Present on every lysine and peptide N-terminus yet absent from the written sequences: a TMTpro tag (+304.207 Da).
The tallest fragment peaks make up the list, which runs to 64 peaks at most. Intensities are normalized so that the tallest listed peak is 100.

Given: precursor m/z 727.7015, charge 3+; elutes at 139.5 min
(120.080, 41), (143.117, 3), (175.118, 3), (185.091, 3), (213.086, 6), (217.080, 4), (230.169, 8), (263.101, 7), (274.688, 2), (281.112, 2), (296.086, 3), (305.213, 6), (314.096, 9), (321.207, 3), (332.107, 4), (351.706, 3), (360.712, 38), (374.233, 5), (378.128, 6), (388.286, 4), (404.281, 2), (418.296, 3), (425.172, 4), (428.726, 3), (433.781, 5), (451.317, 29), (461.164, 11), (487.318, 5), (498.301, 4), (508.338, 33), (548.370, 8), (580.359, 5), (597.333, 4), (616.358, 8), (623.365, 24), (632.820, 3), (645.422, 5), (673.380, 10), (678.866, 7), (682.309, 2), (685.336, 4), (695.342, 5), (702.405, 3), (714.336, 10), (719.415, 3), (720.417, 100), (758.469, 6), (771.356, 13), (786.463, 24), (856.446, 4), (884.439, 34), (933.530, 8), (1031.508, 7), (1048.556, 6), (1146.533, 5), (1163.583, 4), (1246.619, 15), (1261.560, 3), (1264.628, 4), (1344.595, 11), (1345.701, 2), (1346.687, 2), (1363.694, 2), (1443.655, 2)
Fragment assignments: 451.317 -> y1 | 508.338 -> y2 | 623.365 -> y3 | 720.417 -> y4 | 360.712 -> y4 2+ | 714.336 -> b3 | 771.356 -> b4 | 884.439 -> b5 | 1031.508 -> b6 | 1146.533 -> b7 | 1261.560 -> b8 | 702.405 -> y4-H2O | 351.706 -> y4-H2O 2+ | 487.318 -> b2-H3PO4 | 616.358 -> b3-H3PO4 | 673.380 -> b4-H3PO4 | 786.463 -> b5-H3PO4 | 933.530 -> b6-H3PO4 | 1048.556 -> b7-H3PO4 | 1163.583 -> b8-H3PO4 | 1264.628 -> b9-H3PO4 | 1344.595 -> b9-H2O | 1363.694 -> b10-H3PO4 | 1443.655 -> b10-H2O | 856.446 -> a5 | 185.091 -> internal-PD-CO | 213.086 -> internal-PD | 217.080 -> internal-DT | 263.101 -> internal-FD | 314.096 -> internal-DDT-H2O | 332.107 -> internal-DDT | 378.128 -> internal-FDD | 120.080 -> imm. F | 305.213 -> intact tag
Assignment: S(ph)LEGIFDDTVPDGK, probability 99%
Elemental formula: C81[13C]14H152N17[15N]4O34P
Precursor mass error: -3.3 ppm
Share of listed intensity explained: 78%
Bonds covered: 10 of 13
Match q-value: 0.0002
Measured neutral mass: 2180.083 Da

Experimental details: TMT-labelled peptides enriched for phosphopeptides (pS/pT/pY), fractionated, analysed by LC-MS with a 180 min gradient. Conditions of this sample: fraction: 5. Cleavage enzyme: trypsin. Fragmentation method: HCD.